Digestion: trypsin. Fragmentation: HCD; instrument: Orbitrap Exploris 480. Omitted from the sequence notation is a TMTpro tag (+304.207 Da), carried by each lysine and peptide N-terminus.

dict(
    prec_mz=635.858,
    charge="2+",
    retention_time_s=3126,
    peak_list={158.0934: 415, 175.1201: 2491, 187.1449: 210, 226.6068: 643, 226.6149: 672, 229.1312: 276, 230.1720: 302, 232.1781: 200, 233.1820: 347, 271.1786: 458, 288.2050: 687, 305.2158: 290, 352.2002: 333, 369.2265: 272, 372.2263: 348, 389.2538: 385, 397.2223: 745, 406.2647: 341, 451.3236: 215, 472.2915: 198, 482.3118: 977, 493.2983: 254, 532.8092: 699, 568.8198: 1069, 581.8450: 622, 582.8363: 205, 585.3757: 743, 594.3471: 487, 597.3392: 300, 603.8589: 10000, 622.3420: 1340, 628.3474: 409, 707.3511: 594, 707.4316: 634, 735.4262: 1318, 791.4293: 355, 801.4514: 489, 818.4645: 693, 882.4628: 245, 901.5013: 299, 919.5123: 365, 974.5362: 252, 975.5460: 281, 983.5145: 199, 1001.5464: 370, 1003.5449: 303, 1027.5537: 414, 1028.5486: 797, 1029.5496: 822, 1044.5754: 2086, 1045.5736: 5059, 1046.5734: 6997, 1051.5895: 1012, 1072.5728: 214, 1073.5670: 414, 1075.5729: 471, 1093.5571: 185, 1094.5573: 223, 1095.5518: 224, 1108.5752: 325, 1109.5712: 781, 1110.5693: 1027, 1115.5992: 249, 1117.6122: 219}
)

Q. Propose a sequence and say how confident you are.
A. TSELM[+15.9949]TLR
Match probability: 99%
Competing matches: nothing close

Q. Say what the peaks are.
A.
mz,ion
158.09,y1-NH3
175.12,y1
271.18,y2-NH3
288.21,y2
305.22,cleaved tag
372.23,y3-NH3
389.25,y3
406.26,b1
472.29,y4-CH4SO
493.30,b2
585.38,y5-CH4SO
594.35,a3
603.86,parent-CH4SO^2
622.34,b3
707.43,a4
735.43,b4
801.45,y7-CH4SO
818.46,b5-CH4SO
882.46,b5
919.51,b6-CH4SO
983.51,b6

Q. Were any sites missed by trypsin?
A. Missed cleavages: none.